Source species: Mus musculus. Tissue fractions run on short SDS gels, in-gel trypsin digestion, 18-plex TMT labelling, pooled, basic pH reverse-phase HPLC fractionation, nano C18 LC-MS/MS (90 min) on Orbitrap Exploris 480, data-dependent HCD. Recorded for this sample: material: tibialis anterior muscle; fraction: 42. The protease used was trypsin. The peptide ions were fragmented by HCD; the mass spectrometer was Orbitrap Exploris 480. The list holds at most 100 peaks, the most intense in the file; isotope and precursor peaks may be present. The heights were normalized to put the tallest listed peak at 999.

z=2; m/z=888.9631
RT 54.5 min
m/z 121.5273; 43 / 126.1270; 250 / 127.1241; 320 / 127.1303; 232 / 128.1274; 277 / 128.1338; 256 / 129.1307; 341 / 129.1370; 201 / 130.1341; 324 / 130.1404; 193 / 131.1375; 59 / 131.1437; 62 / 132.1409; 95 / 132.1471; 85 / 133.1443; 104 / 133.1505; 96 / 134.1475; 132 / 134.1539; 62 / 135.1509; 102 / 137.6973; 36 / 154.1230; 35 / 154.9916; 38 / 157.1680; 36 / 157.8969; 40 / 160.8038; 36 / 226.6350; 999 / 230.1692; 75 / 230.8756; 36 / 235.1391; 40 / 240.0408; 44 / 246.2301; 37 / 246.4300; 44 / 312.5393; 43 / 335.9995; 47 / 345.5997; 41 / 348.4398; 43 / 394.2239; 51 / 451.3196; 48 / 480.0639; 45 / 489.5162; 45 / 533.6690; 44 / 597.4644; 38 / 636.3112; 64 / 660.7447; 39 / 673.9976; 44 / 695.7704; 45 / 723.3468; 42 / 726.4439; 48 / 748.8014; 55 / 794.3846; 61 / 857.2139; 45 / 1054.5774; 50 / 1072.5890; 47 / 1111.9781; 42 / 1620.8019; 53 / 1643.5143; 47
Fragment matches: tag reporter (126.1270), tag reporter (127.1241), tag reporter (127.1303), tag reporter (128.1274), tag reporter (128.1338), tag reporter (129.1307), tag reporter (129.1370), tag reporter (130.1341), tag reporter (130.1404), tag reporter (131.1375), tag reporter (131.1437), tag reporter (132.1409), tag reporter (132.1471), tag reporter (133.1443), tag reporter (133.1505), tag reporter (134.1475), tag reporter (134.1539), tag reporter (135.1509), y1 (451.3196), b3 (636.3112), b4 (723.3468), y3 (726.4439), b5 (794.3846), y6 (1054.5774)
Possible sequences:
- (+304.21)-DTDSAQEFQK(+304.21) (prob. 0.90)
Mass error: -4.0 ppm
Explained intensity: 60%
Cleavages seen: 5 of 9
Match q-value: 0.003
Protein: Pyridine nucleotide-disulfide oxidoreductase domain-containing protein 1 (Pyroxd1, Q3TMV7)